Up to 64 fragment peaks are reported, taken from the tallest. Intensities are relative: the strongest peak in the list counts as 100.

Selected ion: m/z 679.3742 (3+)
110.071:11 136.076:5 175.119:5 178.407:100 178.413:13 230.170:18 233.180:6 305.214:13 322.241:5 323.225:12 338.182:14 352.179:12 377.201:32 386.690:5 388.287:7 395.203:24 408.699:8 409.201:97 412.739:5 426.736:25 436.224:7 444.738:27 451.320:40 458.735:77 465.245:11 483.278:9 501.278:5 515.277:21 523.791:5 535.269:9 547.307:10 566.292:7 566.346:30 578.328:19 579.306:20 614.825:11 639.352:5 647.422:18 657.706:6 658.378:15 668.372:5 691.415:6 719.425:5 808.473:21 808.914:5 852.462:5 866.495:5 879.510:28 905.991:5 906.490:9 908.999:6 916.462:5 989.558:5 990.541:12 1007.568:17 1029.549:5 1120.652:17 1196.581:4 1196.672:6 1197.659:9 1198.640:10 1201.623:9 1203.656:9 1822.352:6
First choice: (tmtpro)-NM(ox)HNVLQAELDK(tmtpro)
Posterior probability: 0.99
PTMs: a TMTpro tag on the N-terminus, oxidation on M2 and a TMTpro tag on K12
Monoisotopic mass: 2035.1018 Da
Mass error: -0.5 ppm
Intensity explained: 48%
Bond coverage: 9 of 11
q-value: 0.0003
Observed mass: 2035.101 Da
Residues whose order the peaks leave open: N1-M2, E9-L10
Fragment ions: 451.32 is y1 | 566.35 is y2 | 808.47 is y4 | 879.51 is y5 | 1007.57 is y6 | 1120.65 is y7 | 566.29 is b2 | 352.18 is b3++ | 409.20 is b4++ | 916.46 is b5 | 458.74 is b5++ | 1029.55 is b6 | 515.28 is b6++ | 579.31 is b7++ | 614.83 is b8++ | 989.56 is y6-H2O | 990.54 is y6-NH3 | 658.38 is y9-H2O++ | 639.35 is b3-CH4SO | 852.46 is b5-CH4SO | 110.07 is immonium H | 305.21 is cleaved tag

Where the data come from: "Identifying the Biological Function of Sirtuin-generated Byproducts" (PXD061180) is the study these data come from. Organism of origin: Homo sapiens. Recorded for this sample: strain: HCT116; material: cell lysate; extract: soluble fraction after 48-58 °C heat gradient; multiplexed treatments: water control, O-acetyl-ADP-ribose, ADP-ribose, nicotinamide, NAD, AMP (1 mM each). The proteins had been digested by trypsin. Instrument: Orbitrap Fusion Lumos; fragmentation: HCD.